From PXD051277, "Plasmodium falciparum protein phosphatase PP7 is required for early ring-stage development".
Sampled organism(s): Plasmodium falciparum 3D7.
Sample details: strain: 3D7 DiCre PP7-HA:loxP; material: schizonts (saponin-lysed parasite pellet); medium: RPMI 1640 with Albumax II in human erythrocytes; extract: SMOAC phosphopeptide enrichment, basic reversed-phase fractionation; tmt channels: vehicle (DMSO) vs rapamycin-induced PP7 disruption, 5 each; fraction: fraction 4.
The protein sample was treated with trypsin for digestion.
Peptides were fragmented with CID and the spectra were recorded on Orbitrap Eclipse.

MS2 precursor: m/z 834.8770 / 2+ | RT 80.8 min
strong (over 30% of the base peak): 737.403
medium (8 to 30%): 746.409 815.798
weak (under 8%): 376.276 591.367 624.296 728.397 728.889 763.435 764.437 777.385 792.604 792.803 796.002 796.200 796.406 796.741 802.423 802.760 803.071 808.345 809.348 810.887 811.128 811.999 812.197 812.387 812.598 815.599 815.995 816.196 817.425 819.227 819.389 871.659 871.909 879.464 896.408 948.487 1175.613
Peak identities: {"376.276": "y1", "624.296": "b3", "746.409": "y4-NH3", "763.435": "y4", "808.345": "b5-H3PO4"}
First choice: (+229.16)-S(+79.97)NIS(+79.97)DNLC(+57.02)K(+229.16)
Match confidence: 0.90
Modifications: a TMT 6/10/11-plex tag on the N-terminus, phosphorylation on S1, phosphorylation on S4, carbamidomethylation on C8 and a TMT 6/10/11-plex tag on K9
Calculated mass: 1667.7397 Da
Precursor error: -0.1 ppm
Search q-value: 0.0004
From protein: Protein transport protein SEC7, putative (PF3D7_1442900, Q8IL42)
Residues the ladder does not order: S1-I3, S4-D5, N6-C8